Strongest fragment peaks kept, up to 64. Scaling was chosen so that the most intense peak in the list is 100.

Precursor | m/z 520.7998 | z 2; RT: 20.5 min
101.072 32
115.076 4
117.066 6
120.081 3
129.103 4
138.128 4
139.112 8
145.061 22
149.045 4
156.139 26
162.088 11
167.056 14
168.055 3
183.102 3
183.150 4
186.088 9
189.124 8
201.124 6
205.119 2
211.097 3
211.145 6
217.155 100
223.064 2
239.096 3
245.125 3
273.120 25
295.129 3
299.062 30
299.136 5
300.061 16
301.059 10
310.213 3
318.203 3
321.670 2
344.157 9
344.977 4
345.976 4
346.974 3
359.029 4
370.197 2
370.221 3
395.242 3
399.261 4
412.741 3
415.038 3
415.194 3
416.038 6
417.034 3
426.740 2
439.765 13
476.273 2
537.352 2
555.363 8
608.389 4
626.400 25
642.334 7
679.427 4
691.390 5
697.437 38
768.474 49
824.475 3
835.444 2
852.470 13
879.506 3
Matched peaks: [(189.124, "y_2+ +VA"), (399.261, "y_4+ +PL"), (555.363, "y_5+ +R"), (626.400, "y_6+ +A"), (697.437, "y_7+ +A"), (768.474, "y_8+ +A"), (145.061, "b_2+ +SG"), (273.120, "b_3+ +Q"), (344.157, "b_4+ +A"), (415.194, "b_5+ +A"), (642.334, "b_7+ +AR"), (321.670, "b_7++"), (370.197, "b_8++ +P"), (852.470, "b_9+ +L"), (426.740, "b_9++"), (476.273, "b_10++ +V"), (879.506, "y_9-NH3+"), (835.444, "b_9-NH3+"), (117.066, "a_2+"), (245.125, "a_3+"), (824.475, "a_9+"), (310.213, "int(PLV)"), (370.221, "int(AAAR)"), (101.072, "imm Q")]
Top hit: SGQAAARPLVA, 99%
Molecular formula: C44H77N15O14
Calculated monoisotopic mass: 1039.5774 Da
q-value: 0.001
Protein's organism: Mus musculus
Observed mass: 1039.585 Da

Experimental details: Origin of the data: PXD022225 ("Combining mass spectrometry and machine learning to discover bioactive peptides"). The biological material was derived from Mus musculus. Recorded for this sample: material: brain; strain: C57BL/KS; genotype: Lepr db/+; health: lean control; time: age 15 weeks. Digestion: none; peptides measured without protease treatment. The method of fragmentation was HCD.